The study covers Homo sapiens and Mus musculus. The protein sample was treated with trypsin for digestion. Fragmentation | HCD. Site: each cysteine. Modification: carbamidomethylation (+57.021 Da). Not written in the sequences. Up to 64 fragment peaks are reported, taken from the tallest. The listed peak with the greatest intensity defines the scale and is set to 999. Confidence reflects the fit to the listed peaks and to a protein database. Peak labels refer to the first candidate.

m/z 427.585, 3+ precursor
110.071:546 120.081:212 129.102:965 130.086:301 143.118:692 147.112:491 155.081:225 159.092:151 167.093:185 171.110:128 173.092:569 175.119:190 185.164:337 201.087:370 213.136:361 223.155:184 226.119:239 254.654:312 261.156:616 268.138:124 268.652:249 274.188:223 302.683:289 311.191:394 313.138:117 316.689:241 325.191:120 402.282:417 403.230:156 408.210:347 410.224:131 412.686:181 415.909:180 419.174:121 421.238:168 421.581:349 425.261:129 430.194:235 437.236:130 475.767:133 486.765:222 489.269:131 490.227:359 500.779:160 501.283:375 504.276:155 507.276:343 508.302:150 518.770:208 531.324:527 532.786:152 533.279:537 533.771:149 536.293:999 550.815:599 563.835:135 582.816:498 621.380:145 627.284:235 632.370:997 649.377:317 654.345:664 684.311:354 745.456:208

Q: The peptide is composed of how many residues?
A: It has 11 residues.

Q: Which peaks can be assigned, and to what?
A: 147.112 -> y1 +K; 402.282 -> y3 +VR; 531.324 -> y4 +E; 632.370 -> y5 +T; 316.689 -> y5²⁺; 745.456 -> y6 +L; 563.835 -> y9²⁺ +RPQ; 155.081 -> b2 +GP; 536.293 -> b5 +RPQ; 268.652 -> b5²⁺; 649.377 -> b6 +L; 325.191 -> b6²⁺; 129.102 -> y1-H2O; 130.086 -> y1-NH3; 621.380 -> a6; 421.581 -> precursor-H2O³⁺

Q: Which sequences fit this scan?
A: {"GPRPQLTEVRK": "very high, 99%"}